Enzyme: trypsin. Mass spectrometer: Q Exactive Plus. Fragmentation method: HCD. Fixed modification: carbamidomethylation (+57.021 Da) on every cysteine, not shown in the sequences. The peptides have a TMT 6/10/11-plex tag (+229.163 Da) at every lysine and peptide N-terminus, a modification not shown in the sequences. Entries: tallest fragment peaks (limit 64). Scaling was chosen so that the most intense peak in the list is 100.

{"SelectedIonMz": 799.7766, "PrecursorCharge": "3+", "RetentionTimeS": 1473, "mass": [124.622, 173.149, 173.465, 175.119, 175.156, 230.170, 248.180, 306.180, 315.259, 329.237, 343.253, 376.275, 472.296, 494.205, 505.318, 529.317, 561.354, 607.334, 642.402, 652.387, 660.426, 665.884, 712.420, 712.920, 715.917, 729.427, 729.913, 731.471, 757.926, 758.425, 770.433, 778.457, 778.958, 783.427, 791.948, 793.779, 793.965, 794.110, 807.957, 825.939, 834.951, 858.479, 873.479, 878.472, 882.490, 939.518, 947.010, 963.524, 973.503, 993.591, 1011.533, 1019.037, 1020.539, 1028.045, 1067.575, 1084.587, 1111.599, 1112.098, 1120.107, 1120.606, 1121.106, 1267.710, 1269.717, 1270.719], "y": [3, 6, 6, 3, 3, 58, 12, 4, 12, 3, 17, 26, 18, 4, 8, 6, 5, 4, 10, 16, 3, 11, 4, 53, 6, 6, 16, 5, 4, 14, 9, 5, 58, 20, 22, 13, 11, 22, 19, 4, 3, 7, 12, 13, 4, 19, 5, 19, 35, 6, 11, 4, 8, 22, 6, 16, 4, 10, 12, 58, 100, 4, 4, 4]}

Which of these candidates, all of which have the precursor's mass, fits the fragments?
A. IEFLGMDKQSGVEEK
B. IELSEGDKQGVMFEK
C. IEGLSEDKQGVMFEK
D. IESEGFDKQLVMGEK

It is C, IEGLSEDKQGVMFEK. Number of matched b and y ions: 9 for A, 22 for B, 27 for C and 8 for D.

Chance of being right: 0.99
Assignments:
whole tag: 230.170
a1: 315.259
b1: 343.253
y1: 376.275
b2: 472.296
y2: 505.318
b3: 529.317
b4: 642.402
y3: 652.387
b8^2: 665.884
y8^2: 712.920
b5: 729.427
b9^2: 729.913
b10^2: 758.425
y9^2: 770.433
y4: 783.427
parent-H2O^3: 793.779
parent-NH3^3: 794.110
b11^2: 807.957
y10^2: 834.951
b6: 858.479
b12^2: 873.479
y11^2: 878.472
y5: 882.490
y6: 939.518
b13^2: 947.010
y13^2: 963.524
b7: 973.503
b14^2: 1011.533
y14-H2O^2: 1019.037
y14^2: 1028.045
y7: 1067.575